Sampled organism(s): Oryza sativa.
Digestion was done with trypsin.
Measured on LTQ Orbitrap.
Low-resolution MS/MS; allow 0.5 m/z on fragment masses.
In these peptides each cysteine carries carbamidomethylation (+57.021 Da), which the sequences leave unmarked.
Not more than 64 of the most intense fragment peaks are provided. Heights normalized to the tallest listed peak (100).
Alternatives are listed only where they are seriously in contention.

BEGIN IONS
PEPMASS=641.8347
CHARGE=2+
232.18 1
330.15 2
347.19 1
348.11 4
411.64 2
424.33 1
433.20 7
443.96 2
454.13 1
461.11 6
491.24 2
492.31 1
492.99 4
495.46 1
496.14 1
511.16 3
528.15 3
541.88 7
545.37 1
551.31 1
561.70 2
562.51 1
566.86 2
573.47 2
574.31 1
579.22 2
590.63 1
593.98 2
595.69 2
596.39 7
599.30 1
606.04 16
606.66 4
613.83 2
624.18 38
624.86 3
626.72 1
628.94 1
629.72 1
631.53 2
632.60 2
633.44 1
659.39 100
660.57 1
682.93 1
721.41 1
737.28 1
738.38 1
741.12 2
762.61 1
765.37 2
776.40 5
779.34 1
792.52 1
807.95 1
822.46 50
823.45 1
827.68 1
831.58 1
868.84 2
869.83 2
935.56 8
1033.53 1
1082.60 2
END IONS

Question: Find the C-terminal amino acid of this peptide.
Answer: Residue: arginine (R).

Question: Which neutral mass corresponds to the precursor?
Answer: Using (m/z − 1.00728) × 2, the mass is 1281.655 Da.

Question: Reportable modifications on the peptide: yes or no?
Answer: The answer is no.

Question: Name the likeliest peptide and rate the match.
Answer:
  LSFLYPACVGR | confident, 99%

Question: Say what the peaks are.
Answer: 659.39: y6+, 822.46: y7+, 624.18: b5+, 935.56: y8+, 541.88: y9++, 596.39: a5+, 433.20: a4+, 348.11: b3+, 411.64: y7++, 1082.60: y9+, 823.45: y7+ 13C, 660.57: y6+ 13C

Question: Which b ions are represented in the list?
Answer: b3 and b5.

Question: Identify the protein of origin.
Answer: 1-Cys peroxiredoxin A (Os07g0638300, P0C5C9), residues 141 to 151.